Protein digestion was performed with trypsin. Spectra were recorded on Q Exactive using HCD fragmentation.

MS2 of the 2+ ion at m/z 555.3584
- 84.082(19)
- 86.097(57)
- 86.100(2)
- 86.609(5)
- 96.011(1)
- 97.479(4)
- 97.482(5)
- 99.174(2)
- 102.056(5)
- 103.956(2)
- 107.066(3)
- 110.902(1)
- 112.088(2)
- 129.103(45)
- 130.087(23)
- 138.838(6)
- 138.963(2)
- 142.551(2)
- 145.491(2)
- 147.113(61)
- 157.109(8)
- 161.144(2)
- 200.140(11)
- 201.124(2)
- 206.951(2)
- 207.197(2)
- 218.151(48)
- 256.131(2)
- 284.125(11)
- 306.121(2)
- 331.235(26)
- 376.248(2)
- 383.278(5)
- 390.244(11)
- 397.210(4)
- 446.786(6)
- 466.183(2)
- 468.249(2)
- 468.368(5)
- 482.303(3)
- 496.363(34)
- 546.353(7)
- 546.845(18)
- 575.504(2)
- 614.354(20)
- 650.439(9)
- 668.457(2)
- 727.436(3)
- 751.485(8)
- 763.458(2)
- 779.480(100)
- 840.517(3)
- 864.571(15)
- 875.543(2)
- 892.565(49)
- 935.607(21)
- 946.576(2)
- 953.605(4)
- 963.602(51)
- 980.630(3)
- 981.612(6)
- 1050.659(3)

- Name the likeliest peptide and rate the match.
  {"RLLLPGELAK": 0.99}

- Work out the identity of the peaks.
  immonium K-NH3 84.082 | immonium L/I 86.097 | immonium E 102.056 | immonium R-NH3 112.088 | y1-H2O 129.103 | y1-NH3 130.087 | y1 147.113 | y2-H2O 200.140 | y2-NH3 201.124 | y2 218.151 | int(PGE) 284.125 | y3 331.235 | b3 383.278 | b7^2 390.244 | int(LPGE) 397.210 | b8^2 446.786 | int(PGELA) 468.249 | a4 468.368 | b9^2 482.303 | b4 496.363 | prec-H2O^2 546.353 | prec-NH3^2 546.845 | y6 614.354 | b6 650.439 | y7 727.436 | a7 751.485 | b7 779.480 | y8 840.517 | a8 864.571 | b8-NH3 875.543 | b8 892.565 | a9 935.607 | b9-NH3 946.576 | y9 953.605 | b9 963.602

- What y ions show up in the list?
  y1, y2, y3, y6, y7, y8 and y9.

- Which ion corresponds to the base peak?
  m/z 779.480 is due to b7, that is, the first 7 residues (RLLLPGE), charge 1+.

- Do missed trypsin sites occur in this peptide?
  The chain stayed uncut after R1, which makes 1.

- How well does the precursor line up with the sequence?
  That is an error of +4.9 ppm, since the calculated m/z is 555.3557.